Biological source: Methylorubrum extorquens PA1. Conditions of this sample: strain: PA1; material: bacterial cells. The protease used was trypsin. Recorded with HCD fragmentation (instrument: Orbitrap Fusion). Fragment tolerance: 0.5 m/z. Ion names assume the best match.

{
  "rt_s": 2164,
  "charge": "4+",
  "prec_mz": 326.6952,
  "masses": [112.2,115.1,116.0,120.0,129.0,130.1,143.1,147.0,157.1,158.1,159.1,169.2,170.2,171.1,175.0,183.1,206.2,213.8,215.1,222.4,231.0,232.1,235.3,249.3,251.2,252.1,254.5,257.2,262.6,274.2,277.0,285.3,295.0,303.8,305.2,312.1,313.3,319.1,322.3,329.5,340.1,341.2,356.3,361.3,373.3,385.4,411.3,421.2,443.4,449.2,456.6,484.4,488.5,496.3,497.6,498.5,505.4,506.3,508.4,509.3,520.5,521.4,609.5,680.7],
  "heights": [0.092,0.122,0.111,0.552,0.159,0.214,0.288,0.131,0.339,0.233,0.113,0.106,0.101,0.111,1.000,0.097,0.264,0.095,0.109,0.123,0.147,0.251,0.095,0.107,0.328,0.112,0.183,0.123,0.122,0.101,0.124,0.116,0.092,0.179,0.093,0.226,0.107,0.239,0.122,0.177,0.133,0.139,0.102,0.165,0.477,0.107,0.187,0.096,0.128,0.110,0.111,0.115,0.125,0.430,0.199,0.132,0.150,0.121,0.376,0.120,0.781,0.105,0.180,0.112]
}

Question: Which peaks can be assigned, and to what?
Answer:
175.0 → y1
285.3 → a3
312.1 → y2
411.3 → y3
496.3 → y8(2+)
508.4 → y4
509.3 → y4+i

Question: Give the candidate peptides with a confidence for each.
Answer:
  AQLDRLVPVHR (confident, 99%)

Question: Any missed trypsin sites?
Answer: Count: 1. Location: after R5.